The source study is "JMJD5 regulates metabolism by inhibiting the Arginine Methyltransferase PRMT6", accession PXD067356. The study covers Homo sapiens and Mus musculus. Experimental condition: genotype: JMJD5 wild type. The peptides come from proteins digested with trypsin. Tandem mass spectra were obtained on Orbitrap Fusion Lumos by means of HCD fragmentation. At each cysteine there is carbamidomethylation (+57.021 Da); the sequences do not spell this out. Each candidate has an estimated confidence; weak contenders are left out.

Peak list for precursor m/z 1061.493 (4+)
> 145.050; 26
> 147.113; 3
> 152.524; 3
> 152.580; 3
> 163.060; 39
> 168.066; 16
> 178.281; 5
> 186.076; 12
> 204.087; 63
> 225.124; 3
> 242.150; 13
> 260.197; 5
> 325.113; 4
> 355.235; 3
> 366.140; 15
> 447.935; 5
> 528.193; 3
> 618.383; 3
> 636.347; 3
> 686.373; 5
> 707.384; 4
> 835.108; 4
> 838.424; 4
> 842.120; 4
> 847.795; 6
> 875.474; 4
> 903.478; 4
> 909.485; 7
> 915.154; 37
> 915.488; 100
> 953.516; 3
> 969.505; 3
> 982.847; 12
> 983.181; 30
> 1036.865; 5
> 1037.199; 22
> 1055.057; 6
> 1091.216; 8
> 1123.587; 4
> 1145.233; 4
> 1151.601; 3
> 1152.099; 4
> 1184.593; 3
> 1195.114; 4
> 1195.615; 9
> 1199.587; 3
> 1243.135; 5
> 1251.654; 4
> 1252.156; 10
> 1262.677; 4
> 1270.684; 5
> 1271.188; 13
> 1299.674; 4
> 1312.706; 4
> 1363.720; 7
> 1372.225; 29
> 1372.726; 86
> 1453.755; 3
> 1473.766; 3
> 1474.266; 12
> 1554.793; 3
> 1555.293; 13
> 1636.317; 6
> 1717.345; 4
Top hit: LQLSGHAMPRLAVTN[+1702.5813]TTMTGTVLK
Confidence in the match: 90%
Competing matches: none found
PTMs: an N-glycan of composition HexNAc2Hex8 on N15 | Molecular formula: C173H296N34O83S2 | Monoisotopic mass: 4241.9428 Da | Explained intensity: 64% | Backbone bonds with an ion: 8 of 23 | Species: Homo sapiens | Neutral mass: 4241.943 Da | Stretches of unproven order: L1-Q2, S4-H6, P9-M18, T19-V22
Peak annotations:
y1 147.113
y2 260.197
y6 618.383
b2 242.150
b3 355.235
b6 636.347
b7 707.384
b8 838.424
b2-NH3 225.124
HexNAc-2H2O oxonium 168.066
HexNAc-H2O oxonium 186.076
HexNAc oxonium 204.087
HexHexNAc oxonium 366.140
Hex2HexNAc oxonium 528.193
Y1+++ 915.154
Y2+++ 982.847
Y3+++ 1036.865
Y0++ 1270.684
Y1++ 1372.225
Y2++ 1473.766
Y3++ 1554.793
Y1+++ iso1 915.488
Y2+++ iso1 983.181
Y0++ iso1 1271.188
Y1++ iso1 1372.726